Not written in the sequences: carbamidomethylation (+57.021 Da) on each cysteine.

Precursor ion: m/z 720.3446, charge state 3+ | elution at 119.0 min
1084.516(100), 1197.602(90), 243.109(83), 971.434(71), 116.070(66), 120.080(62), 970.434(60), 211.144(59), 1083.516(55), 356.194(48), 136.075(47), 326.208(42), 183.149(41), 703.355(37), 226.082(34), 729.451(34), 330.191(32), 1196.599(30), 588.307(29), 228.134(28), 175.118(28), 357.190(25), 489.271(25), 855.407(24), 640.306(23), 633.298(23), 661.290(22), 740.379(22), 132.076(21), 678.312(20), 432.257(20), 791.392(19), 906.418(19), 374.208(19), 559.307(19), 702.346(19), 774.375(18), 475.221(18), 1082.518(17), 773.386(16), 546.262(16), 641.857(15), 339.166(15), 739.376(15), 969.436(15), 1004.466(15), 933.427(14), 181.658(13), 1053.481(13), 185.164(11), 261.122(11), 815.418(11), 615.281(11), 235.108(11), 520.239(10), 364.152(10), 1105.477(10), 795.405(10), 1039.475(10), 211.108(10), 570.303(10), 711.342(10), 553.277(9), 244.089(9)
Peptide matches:
1. LNEYSAIDFTGDSSAVYPLP (confidence 90%)
Share of listed intensity explained: 27% | Source protein: Fructose-1,6-bisphosphatase class 2 (glpX, P9WN21) | Protein positions: 343-362 | Species: Mycobacterium tuberculosis
Matched peaks: y1 at 116.070, immonium F at 120.080, immonium Y at 136.075, b2-NH3 at 211.108, y2-H2O at 211.144, b2 at 228.134, y3 at 326.208, b3-H2O at 339.166, int. DFT at 364.152, int. YPL at 374.208, y4 at 489.271, b4 at 520.239, b6 at 678.312, b7-H2O at 773.386, b7 at 791.392, b8 at 906.418, b9 at 1053.481

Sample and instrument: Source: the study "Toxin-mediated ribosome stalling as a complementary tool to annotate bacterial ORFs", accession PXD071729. The sample originates from Mycobacterium tuberculosis H37Rv. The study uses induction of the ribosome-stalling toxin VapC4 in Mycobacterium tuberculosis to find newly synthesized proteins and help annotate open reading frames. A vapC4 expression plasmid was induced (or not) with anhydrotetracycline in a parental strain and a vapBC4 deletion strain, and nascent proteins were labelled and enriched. Proteins were proteolysed with trypsin. Measured on Orbitrap Eclipse.